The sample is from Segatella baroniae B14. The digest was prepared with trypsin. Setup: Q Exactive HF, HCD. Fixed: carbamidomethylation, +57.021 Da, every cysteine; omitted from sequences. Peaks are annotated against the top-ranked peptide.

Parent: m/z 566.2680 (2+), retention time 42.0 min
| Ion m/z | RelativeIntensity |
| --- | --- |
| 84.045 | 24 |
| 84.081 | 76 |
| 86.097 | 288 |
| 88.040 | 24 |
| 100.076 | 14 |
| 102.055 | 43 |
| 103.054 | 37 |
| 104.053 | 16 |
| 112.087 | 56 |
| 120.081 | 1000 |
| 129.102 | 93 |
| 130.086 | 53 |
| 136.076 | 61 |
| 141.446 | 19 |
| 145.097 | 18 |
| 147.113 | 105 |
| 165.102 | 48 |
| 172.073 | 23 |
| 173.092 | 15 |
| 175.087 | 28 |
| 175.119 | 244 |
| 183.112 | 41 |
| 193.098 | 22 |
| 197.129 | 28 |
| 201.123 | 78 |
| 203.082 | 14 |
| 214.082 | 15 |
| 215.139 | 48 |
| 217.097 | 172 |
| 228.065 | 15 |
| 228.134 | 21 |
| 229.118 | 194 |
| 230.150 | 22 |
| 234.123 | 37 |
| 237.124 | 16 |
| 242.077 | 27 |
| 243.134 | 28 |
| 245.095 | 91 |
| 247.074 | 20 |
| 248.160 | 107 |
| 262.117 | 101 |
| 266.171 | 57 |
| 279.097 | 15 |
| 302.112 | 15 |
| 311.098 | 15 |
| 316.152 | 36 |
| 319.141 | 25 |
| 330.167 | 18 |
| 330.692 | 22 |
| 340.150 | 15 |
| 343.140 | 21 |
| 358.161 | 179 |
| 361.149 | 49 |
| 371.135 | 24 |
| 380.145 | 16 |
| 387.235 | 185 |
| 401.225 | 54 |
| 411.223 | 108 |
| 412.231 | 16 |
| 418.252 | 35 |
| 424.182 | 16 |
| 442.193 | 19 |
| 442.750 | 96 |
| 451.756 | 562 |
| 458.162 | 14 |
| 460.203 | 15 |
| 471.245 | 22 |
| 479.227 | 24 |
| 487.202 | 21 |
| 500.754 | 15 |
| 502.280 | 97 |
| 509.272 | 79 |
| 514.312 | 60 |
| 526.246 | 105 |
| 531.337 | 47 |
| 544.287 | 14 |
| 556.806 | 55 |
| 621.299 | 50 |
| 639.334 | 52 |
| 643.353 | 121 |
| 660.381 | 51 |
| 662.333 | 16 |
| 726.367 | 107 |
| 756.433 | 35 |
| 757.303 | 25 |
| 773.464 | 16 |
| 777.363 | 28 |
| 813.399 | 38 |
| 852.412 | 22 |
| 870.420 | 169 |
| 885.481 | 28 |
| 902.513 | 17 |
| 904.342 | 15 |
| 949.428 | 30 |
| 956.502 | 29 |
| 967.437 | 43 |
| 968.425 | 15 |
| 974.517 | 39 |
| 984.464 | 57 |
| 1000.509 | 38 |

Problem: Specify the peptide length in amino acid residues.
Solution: Number of residues: 10.

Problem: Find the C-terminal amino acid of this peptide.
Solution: Lysine [K].

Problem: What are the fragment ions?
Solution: {"y1 +K": 147.11, "y2 +T": 248.16, "y3 +Y": 411.22, "y4 +D": 526.25, "y5 +I": 639.33, "y6 +S": 726.37, "y7 +S": 813.40, "y8 +G": 870.42, "y9 +N": 984.46, "b2 +FN": 262.12, "b3 +G": 319.14, "y1-H2O": 129.10, "y1-NH3": 130.09, "y2-H2O": 230.15, "y8-H2O": 852.41, "y9-NH3": 967.44, "b2-NH3": 245.10, "b3-NH3": 302.11, "a2": 234.12, "int(SID)": 316.15, "int(DYT)": 380.15, "imm. K-NH3": 84.08, "imm. L/I": 86.10, "imm. D": 88.04, "imm. F": 120.08, "imm. Y": 136.08}

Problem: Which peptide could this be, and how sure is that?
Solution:
#1 FNGSSIDYTK | high, 99%
Further peaks fit a co-eluting peptide: LDEIEISRR, 2+, precursor 565.81. Ions: y1 175.12, b2 229.12, b3 358.16, y3 418.25, b4 471.25, y4 531.34, y5 660.38, y6 773.46, b8 956.50